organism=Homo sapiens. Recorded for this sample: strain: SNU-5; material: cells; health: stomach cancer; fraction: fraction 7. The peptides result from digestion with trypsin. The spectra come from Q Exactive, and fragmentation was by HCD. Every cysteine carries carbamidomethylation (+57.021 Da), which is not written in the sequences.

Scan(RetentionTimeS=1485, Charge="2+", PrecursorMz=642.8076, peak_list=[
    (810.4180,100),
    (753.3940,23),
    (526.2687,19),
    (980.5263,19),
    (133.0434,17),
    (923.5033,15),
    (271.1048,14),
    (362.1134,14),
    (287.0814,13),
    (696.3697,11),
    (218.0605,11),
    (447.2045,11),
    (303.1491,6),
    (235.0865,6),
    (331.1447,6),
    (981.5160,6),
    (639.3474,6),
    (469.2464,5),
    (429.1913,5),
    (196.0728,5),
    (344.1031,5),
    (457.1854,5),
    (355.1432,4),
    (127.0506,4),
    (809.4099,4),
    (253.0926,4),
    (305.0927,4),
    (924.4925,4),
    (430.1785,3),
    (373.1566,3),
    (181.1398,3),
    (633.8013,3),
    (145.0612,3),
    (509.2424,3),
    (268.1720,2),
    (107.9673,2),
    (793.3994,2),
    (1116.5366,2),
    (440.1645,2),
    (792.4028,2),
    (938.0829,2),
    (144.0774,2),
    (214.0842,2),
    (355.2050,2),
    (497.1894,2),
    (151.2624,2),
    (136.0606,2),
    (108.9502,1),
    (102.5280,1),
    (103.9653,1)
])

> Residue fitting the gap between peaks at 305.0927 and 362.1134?
Observed 57.0207, residue mass 57.0215, matched to glycine (G).

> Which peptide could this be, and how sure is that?
GSCGIGGGIGGGSSR[Label:13C(6)], probability 99%

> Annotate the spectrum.
b(2)-H2O (127.05), Imm-C(cam) (133.04), b(2) (145.06), y(1) (181.14), CG internal (218.06), y(2) (268.17), b(3)-H2O (287.08), b(3) (305.09), CGI internal (331.14), b(4)-H2O (344.10), y(3) (355.21), b(4) (362.11), b(5)-H2O (457.19), y(5) (469.25), y(6)-NH3 (509.24), y(6) (526.27), prec-H2O^2 (633.80), y(7) (639.35), y(8) (696.37), y(9) (753.39), y(10)-H2O (792.40), y(10)-NH3 (793.40), y(10) (810.42), y(11) (923.50), y(12) (980.53)

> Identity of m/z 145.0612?
Ion: b(2). m/z: 145.0612. Corresponds to the first 2 residues (GS), charge 1+.